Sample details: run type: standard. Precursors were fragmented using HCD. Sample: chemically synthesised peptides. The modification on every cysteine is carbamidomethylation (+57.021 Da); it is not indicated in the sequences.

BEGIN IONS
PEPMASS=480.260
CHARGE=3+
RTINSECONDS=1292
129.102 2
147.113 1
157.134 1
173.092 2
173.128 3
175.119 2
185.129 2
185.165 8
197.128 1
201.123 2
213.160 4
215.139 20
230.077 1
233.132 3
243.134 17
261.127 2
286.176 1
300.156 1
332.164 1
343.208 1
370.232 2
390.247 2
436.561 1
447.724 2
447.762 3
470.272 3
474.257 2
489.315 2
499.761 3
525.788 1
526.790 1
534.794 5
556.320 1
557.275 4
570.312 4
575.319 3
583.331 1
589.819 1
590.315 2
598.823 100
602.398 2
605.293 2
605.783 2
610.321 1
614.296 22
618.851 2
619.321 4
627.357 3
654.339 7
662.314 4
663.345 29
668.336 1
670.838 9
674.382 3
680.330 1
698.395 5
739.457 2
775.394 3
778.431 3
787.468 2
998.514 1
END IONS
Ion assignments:
175.119 y1
390.247 y3
489.315 y4
602.398 y5
739.457 y6
370.232 y6^2
470.272 y8^2
534.794 y9^2
570.312 y10^2
598.823 y11^2
663.345 y12^2
243.134 b2
300.156 b3
525.788 y9-18^2
589.819 y11-18^2
590.315 y11-17^2
654.339 y12-18^2
215.139 a2
474.257 p-18^3
185.165 internal LV-28
213.160 internal LV
Top hit: LEGAEAEHLVSKR 0.99
Modifications: none; Calculated monoisotopic mass: 1437.7576 Da; Stretches of unproven order: A6-E7, S11-K12